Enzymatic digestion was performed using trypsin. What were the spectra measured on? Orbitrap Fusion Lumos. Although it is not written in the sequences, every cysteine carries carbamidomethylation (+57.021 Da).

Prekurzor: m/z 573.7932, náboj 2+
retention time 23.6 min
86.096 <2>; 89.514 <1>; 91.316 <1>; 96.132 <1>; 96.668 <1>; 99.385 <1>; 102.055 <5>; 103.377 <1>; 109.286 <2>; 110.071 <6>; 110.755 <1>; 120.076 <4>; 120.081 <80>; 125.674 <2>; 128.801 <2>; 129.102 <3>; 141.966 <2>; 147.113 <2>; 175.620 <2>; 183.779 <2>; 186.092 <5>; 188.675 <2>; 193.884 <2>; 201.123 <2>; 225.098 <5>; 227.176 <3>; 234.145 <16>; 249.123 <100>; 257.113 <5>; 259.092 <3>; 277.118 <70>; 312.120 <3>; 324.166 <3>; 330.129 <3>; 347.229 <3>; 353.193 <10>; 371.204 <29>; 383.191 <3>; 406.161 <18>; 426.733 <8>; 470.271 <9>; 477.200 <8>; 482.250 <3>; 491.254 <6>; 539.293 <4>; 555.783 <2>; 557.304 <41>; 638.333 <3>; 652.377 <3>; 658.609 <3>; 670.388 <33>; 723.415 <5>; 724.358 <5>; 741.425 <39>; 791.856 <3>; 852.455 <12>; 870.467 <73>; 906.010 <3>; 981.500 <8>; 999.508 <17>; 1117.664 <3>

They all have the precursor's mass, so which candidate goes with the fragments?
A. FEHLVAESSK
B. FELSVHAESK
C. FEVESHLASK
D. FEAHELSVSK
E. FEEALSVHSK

(E)

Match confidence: confident, 99%
Peaks accounted for: imm(L/I) = 86.096 | imm(E) = 102.055 | imm(H) = 110.071 | imm(F) = 120.081 | y1-18 = 129.102 | y1 = 147.113 | int(LS) = 201.123 | int(HS) = 225.098 | y2 = 234.145 | a2 = 249.123 | int(EE) = 259.092 | b2 = 277.118 | int(EEA-18) = 312.120 | int(SVH) = 324.166 | int(EEA) = 330.129 | y3-18 = 353.193 | y3 = 371.204 | b3 = 406.161 | y8-18(2+) = 426.733 | y4 = 470.271 | b4 = 477.200 | y9-18(2+) = 491.254 | y5-18 = 539.293 | y5 = 557.304 | y6-18 = 652.377 | y6 = 670.388 | y7-18 = 723.415 | y7 = 741.425 | y8-18 = 852.455 | y8 = 870.467 | y9-18 = 981.500 | y9 = 999.508